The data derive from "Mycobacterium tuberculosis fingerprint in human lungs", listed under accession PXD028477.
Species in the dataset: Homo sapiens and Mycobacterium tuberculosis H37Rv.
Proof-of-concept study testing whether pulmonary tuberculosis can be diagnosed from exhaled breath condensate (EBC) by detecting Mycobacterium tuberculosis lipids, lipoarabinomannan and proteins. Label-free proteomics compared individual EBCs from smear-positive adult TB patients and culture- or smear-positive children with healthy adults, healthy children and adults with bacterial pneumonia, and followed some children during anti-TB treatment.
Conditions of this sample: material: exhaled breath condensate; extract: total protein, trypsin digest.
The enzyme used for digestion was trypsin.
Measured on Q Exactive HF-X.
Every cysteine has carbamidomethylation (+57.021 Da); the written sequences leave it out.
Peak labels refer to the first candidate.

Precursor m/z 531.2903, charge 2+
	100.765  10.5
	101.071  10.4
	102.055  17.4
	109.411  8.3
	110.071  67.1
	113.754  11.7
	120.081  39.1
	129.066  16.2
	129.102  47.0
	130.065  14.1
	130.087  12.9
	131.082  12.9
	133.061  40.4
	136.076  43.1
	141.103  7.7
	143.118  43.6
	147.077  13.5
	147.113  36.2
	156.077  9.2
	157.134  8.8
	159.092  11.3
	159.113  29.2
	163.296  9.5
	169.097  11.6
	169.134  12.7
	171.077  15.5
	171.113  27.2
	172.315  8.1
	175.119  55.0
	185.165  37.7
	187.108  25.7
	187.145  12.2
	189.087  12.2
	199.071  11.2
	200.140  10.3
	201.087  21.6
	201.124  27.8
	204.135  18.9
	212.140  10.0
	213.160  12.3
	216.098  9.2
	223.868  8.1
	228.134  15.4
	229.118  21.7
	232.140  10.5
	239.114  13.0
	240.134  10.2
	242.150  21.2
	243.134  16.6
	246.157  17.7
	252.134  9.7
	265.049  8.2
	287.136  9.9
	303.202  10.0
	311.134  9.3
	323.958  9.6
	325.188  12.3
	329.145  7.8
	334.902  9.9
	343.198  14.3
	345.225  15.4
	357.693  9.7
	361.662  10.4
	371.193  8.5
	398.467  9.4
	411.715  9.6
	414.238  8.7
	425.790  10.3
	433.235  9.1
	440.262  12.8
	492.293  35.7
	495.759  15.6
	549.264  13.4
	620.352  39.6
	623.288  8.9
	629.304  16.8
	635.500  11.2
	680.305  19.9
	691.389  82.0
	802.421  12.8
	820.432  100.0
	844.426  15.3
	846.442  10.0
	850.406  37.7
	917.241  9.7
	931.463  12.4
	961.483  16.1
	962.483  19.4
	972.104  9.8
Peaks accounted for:
mz,ion
820.432,y7
691.389,y6
175.119,y1
620.352,y5
120.081,immonium F
492.293,y4
242.150,b3
246.157,y2
102.055,immonium E
129.066,b2
345.225,y3
343.198,a4
802.421,y7-18
101.071,a2
311.134,int. EAQ-18
371.193,b4
329.145,int. EAQ
Rank 1: AGIEAQFVAR - near certain
Modifications: none | Theoretical neutral mass: 1060.5665 Da | Precursor mass error: -0.5 ppm | Matched intensity: 30% | Bond coverage: 8 of 9 | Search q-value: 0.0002 | From protein: Possible protease IV SppA (Endopeptidase IV) (Signal peptide peptidase) (sppA, P95072) | Organism: Mycobacterium tuberculosis